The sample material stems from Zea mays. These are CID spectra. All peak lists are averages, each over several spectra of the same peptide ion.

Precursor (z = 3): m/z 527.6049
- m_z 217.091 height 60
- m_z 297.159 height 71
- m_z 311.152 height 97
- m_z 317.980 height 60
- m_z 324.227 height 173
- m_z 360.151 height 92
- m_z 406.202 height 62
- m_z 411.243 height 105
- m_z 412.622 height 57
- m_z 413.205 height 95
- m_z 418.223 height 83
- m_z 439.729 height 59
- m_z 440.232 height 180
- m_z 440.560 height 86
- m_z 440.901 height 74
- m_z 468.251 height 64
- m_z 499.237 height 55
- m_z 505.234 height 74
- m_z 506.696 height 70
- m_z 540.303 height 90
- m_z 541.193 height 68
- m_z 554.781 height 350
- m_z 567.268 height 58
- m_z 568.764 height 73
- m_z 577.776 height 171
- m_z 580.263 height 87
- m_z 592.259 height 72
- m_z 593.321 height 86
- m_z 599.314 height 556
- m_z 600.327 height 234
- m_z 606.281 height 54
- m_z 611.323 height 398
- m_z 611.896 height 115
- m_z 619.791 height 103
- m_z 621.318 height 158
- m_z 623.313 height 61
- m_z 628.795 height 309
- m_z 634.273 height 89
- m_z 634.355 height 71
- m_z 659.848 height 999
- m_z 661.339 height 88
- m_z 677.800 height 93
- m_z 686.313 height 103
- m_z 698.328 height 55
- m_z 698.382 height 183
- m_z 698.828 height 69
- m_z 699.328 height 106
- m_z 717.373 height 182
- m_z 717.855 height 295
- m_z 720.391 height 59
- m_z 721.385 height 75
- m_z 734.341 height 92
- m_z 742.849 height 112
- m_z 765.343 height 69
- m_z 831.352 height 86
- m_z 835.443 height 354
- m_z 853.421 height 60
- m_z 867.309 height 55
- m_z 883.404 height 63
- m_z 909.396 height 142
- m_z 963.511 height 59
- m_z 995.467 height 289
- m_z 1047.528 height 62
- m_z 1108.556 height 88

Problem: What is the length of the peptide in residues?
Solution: A total of 13 residues.

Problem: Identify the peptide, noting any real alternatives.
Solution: FDPLLC(+57.02)HVSTVHR
Reliability: confident

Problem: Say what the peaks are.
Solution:
* 659.848 = y11++
* 599.314 = y5
* 611.323 = y10++
* 835.443 = y7
* 554.781 = y9++
* 995.467 = y8
* 600.327 = y5 M+1
* 698.382 = y6
* 440.232 = y11+++
* 324.227 = PLL internal
* 621.318 = PLLC(+57.02)H internal
* 411.243 = y3
* 360.151 = b3
* 1108.556 = y9
* 440.560 = y11+++ M+1
* 418.223 = y7++
* 440.901 = y11+++ M+2
* 883.404 = b7